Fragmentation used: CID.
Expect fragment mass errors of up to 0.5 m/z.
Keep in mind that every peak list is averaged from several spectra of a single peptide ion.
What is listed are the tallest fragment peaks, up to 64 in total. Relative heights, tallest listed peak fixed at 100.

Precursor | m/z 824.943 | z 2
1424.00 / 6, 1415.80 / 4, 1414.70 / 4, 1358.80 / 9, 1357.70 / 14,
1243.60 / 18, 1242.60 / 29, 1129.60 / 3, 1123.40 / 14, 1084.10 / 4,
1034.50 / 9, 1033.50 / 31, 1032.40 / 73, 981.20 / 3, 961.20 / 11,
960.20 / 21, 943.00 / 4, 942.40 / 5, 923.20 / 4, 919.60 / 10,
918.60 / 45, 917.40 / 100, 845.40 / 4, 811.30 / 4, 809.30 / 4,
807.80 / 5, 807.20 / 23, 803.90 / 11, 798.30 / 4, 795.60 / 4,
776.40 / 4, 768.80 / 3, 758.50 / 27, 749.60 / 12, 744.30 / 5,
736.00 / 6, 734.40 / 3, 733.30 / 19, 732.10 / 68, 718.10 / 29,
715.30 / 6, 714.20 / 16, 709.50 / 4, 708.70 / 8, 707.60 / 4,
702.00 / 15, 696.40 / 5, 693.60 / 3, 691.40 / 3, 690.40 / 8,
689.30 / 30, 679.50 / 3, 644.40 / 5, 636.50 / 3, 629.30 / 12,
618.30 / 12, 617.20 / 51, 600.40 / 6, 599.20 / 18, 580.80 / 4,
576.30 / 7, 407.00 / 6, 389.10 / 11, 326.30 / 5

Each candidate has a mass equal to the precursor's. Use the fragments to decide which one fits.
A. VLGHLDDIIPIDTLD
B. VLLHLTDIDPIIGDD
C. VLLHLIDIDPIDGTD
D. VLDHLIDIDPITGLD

VLLHLIDIDPIDGTD, labeled C. b and y ions matched to peaks: 7 for A, 5 for B, 17 for C and 5 for D.

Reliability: confident, 99%
Fragment annotation:
* 407.00 = y4+
* 617.20 = y6+
* 732.10 = y7+
* 960.20 = y9+
* 576.30 = b5+
* 689.30 = b6+
* 917.40 = b8+
* 1032.40 = b9+
* 1129.60 = b10+
* 1242.60 = b11+
* 1357.70 = b12+
* 1414.70 = b13+
* 758.50 = b14++
* 599.20 = y6-H2O+
* 714.20 = y7-H2O+
* 776.40 = a7+
* 618.30 = y6+ iso1
* 690.40 = b6+ iso1
* 715.30 = y7-H2O+ iso1
* 918.60 = b8+ iso1
* 961.20 = y9+ iso1
* 1033.50 = b9+ iso1
* 1243.60 = b11+ iso1
* 1358.80 = b12+ iso1
* 1415.80 = b13+ iso1